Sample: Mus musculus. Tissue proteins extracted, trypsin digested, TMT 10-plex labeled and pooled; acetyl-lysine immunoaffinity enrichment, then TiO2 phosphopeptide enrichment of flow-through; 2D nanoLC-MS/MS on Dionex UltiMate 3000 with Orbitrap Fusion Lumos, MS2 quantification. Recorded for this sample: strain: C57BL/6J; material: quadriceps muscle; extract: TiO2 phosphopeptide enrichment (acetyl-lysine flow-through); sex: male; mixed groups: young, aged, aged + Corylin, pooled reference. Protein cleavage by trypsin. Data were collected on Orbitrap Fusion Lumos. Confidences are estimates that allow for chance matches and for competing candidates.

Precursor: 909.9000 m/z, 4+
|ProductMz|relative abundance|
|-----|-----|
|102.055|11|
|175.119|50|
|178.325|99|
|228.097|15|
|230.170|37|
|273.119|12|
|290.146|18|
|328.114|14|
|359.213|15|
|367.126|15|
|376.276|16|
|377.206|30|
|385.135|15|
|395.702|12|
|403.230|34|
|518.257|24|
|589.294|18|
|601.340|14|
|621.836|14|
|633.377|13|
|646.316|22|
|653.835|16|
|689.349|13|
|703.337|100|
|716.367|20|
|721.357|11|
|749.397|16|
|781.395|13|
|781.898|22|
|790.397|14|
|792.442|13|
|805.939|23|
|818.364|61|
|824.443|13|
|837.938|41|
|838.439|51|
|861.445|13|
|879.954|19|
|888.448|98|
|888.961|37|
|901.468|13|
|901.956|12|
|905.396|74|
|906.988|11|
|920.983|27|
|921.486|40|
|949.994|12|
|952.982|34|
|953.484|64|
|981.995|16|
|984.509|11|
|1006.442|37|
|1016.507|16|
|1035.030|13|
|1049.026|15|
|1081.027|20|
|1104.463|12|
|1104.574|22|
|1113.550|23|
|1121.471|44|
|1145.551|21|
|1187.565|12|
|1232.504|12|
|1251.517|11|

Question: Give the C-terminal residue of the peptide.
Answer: It is arginine (R).

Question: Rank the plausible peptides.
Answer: [TMT6plex]-M[Oxidation]PSQTVSSSRPSALTEGS[Phospho]EEEDTSDGGADIDR [95%]

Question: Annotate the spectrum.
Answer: 102.06 (Imm-E), 175.12 (y1), 230.17 (intact tag), 273.12 (y2-NH3), 290.15 (y2), 377.21 (b1), 403.23 (y3), 518.26 (y4), 589.29 (y5), 646.32 (y6), 653.84 (b10++), 689.35 (b4), 703.34 (y7), 781.40 (b13++), 781.90 (b13++ M+1), 790.40 (b5), 818.36 (y8), 837.94 (b14++), 838.44 (b14++ M+1), 879.95 (b15-NH3++), 905.40 (y9), 952.98 (b16++), 953.48 (b16++ M+1), 1006.44 (y10), 1121.47 (y11), 1232.50 (y12-H2O)

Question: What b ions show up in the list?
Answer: b1, b4, b5, b10, b13, b14 and b16.

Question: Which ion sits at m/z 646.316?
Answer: At m/z 646.316 the ion is y6, which denotes the last 6 residues (GADIDR), charge 1+.